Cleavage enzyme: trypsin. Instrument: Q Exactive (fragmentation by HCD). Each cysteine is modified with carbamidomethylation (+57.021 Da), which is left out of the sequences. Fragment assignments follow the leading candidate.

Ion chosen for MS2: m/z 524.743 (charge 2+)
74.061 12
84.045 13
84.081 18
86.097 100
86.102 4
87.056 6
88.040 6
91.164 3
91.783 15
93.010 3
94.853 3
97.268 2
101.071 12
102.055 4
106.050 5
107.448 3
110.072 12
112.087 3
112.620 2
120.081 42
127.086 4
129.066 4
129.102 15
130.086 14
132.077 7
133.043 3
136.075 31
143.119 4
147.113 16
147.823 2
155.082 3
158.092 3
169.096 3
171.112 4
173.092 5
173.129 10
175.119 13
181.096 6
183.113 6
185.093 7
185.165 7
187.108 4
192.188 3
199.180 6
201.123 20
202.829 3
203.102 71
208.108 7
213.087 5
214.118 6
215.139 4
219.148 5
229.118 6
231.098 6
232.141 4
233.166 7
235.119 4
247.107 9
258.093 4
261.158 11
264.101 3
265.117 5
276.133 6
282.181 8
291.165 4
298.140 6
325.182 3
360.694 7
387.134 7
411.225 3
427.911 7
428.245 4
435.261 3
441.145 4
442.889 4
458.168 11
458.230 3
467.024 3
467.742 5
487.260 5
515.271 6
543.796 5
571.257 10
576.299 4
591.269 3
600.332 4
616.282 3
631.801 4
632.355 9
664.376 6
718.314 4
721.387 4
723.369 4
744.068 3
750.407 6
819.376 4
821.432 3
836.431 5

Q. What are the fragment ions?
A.
y1 +S: 106.050
y2 +P: 203.102
b2 +CP: 258.093
b3 +E: 387.134
b4 +A: 458.168
b5 +L: 571.257
b6 +F: 718.314
y1-H2O: 88.040
y2-H2O: 185.093
a1: 133.043
PEA internal: 298.140
PEAL internal: 411.225
E-H2O immonium: 84.045
L/I immonium: 86.097
Q immonium: 101.071
E immonium: 102.055
F immonium: 120.081

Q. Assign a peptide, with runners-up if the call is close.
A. CPEALFQPS
Certainty: 0.85
Other contenders: CPEAIFQPS [0.10]

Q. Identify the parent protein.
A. Actin, cytoplasmic 2 (Actg1, P63260), residues 257 to 265; it is shared, with other genes numbering 2.